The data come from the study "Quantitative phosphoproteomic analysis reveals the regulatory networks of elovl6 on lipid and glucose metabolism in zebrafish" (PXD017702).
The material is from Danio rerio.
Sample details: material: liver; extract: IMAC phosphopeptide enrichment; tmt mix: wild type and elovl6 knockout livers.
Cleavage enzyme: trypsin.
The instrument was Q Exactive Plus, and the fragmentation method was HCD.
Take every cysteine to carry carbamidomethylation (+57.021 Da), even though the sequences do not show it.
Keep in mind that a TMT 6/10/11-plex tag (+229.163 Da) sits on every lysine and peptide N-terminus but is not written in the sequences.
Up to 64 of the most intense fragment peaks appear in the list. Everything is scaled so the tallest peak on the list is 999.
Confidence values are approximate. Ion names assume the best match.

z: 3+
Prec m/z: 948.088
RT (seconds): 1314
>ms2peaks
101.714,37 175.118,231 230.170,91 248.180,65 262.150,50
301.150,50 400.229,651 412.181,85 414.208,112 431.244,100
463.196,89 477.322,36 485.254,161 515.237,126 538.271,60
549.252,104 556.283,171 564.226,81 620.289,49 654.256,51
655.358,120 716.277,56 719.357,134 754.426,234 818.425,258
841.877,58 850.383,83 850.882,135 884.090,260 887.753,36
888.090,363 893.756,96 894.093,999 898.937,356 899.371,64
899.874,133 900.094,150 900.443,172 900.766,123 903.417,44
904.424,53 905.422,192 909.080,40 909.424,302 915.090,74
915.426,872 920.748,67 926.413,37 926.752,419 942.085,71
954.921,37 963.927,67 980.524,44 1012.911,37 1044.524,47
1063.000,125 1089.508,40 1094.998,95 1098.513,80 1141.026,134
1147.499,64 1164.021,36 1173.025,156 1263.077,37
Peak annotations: 175.118 is y1 +R | 400.229 is y3 +PQ | 654.256 is y5 +SS(+79.97) | 463.196 is y7++ +RD | 564.226 is y9++ +SD | 899.874 is y16++ | 1012.911 is y18++ +PE | 1147.499 is y21++ +AVV | 549.252 is b3 +GM(+15.99)D | 620.289 is b4 +A | 719.357 is b5 +V | 818.425 is b6 +V | 1044.524 is b8 +PE | 1094.998 is b19++ | 556.283 is y5-H3PO4 | 414.208 is y7-H3PO4++ | 515.237 is y9-H3PO4++ | 850.882 is y16-H3PO4++ | 963.927 is y18-H3PO4++ | 1063.000 is y20-H3PO4++ | 1098.513 is y21-H3PO4++ | 485.254 is b3-CH4SO | 655.358 is b5-CH4SO | 754.426 is b6-CH4SO | 980.524 is b8-CH4SO | 1173.025 is b21-H3PO4++ | 915.426 is parent-H3PO4+++ | 926.752 is parent-CH4SO+++ | 942.085 is parent-H2O+++ | 412.181 is int(PEGQ) | 230.170 is tag ion
Proposed peptide: GM(+15.99)DAVVPEGQVGSQDSDRDSS(+79.97)PQR - very likely
Mods: oxidation on M2 and phosphorylation on S21; Chemical formula: C107[13C]4H182N34[15N]O48PS; Monoisotopic mass: 2841.2439 Da; Explained intensity: 54%; Cleavages seen: 10 of 23; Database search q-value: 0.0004; Protein match: Lariat debranching enzyme (dbr1, Q7T3E4); Location: 453-476; Order not fixed by the main ion series: G1-D3, P7-E8, G9-D15, S16-D17, R18-D19, S20-S21, P22-Q23